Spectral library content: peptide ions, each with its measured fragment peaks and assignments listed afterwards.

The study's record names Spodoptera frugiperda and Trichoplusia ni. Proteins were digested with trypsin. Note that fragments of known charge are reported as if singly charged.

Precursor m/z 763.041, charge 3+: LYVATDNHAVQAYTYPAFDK
    1374.680(70)
    1302.635(106) <y11>
    1203.578(171) <y10>
    1075.505(82) <y9>
    1070.509(96)
    1007.475(95)
    1004.476(114) <y8>
    956.456(774) <y17^2>
    936.450(78)
    898.498(66)
    886.337(75)
    885.347(111)
    841.406(224) <y7>
    837.387(91)
    754.837(80)
    740.366(125) <y6>
    710.323(80)
    709.331(131)
    638.294(94)
    610.269(63)
    577.300(939) <y5>
    539.220(136)
    535.705(61)
    485.287(92)
    480.253(110) <y4>
    431.191(95) <internal PAFD>
    409.209(98) <y3>
    357.194(68)
    281.393(58)
    277.155(647) <b2>
    269.302(74)
    262.139(70) <y2>
    258.212(63)
    258.161(75)
    249.160(999) <a2>
    175.121(58)
    169.097(94) <internal PA>
    152.690(57)
    147.112(58) <y1>
    136.076(907) <Y immonium>
Estimated confidence: very strong

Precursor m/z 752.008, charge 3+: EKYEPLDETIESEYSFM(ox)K
    1989.438(283)
    1149.517(208) <y9>
    1105.497(407) <b9>
    1088.497(445) <b9-NH3>
    1086.505(608)
    1036.422(763) <y8>
    1018.411(260) <y8-H2O>
    1004.462(247) <b8>
    1001.540(281)
    972.426(999) <b16-NH3^2>
    954.424(272)
    907.388(967) <y7>
    875.413(319) <b7>
    872.500(767)
    843.388(715) <y7-CH4SO>
    820.353(313) <y6>
    755.452(932)
    691.311(752) <y5>
    627.314(380) <y5-CH4SO>
    556.267(271)
    550.251(411) <b4>
    538.252(425)
    532.241(315) <b4-H2O>
    528.250(625) <y4>
    464.253(162) <y4-CH4SO>
    455.212(156) <internal EPLD>
    441.214(396) <y3>
    421.206(148) <b3>
    391.161(253)
    372.224(944)
    328.114(162)
    326.171(302) <internal PLD>
    294.149(283) <y2>
    245.077(138) <internal DE>
    240.133(274) <b2-H2O>
    217.082(261) <internal ES>
    183.150(136)
    136.075(376) <Y immonium>
    129.102(157) <y1-H2O>
    120.081(164) <F immonium>
Estimated confidence: very strong

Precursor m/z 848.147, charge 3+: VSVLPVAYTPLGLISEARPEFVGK
    2144.181(660) <y20>
    1989.395(111)
    1948.054(295) <y18>
    1714.925(49)
    1713.949(108) <y16>
    1614.922(173)
    1612.905(999) <y15>
    1515.853(41) <y14>
    1484.828(33)
    1402.763(196) <y13>
    1232.665(180) <y11>
    1119.580(276) <y10>
    1032.569(40)
    1024.060(36) <y19^2>
    996.513(34)
    939.009(82) <y17^2>
    930.517(38) <b9>
    906.409(57)
    857.481(108) <y16^2>
    806.958(267) <y15^2>
    716.077(37)
    701.897(35) <y13^2>
    676.362(37) <y6>
    588.081(29)
    532.394(28)
    514.270(107)
    431.229(100) <internal PVAY>
    403.236(53)
    381.246(42) <b4-H2O>
    371.265(39)
    286.177(202) <b3>
    272.470(31)
    268.166(897) <b3-H2O>
    204.136(28) <y2>
    197.128(200) <internal PV>
    187.108(137) <b2>
    179.083(27)
    178.236(72)
    169.134(181) <internal PV-CO>
    136.076(31) <Y immonium>
Estimated confidence: very strong